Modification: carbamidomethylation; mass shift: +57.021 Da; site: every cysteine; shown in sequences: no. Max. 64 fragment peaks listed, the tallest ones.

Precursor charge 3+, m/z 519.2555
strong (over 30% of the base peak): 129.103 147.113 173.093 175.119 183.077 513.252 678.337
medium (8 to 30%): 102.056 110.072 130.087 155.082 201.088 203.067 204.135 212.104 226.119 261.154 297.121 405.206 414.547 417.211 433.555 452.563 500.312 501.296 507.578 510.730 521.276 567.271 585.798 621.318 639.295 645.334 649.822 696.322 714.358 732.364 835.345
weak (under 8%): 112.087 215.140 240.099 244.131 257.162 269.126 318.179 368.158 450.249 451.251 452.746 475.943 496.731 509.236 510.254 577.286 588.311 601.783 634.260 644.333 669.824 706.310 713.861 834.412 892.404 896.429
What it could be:
1. EAGGAEHRTELSGNK (99%)
Chemical formula: C62H102N22O25
Matched intensity: 65%
Source protein: Alpha-1,2-mannosyltransferase ALG9 (ALG9, Q9H6U8)
Protein positions: 35-49
Neutral mass: 1554.745 Da
Order not fixed by the main ion series: R8-L11
Annotated peaks:
129.103: y1-H2O
678.337: y13^2+
513.252: parent-H2O^3+
173.093: a2
183.077: b2-H2O
147.113: y1
510.730: b10-H2O^2+
521.276: y9^2+
297.121: b4-H2O
130.087: y1-NH3
585.798: y10^2+
452.563: y13^3+
110.072: imm. H
102.056: a1
201.088: b2
621.318: y11^2+
639.295: b13-H2O^2+
405.206: y4
649.822: y12^2+
261.154: y2
433.555: y12^3+
696.322: b14-H2O^2+
567.271: b11-H2O^2+
714.358: y14^2+ isotope
368.158: b5-H2O
452.746: y8^2+
240.099: b3-H2O
669.824: y13-NH3^2+
577.286: y10-NH3^2+
713.861: y14^2+
318.179: y3
244.131: y2-NH3
112.087: imm. R-NH3
634.260: b7-H2O
892.404: b9-NH3

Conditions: The specimen is from Homo sapiens. Sample conditions: material: cell line; strain: PEO1. Digestion: trypsin. The experiment used HCD for fragmentation.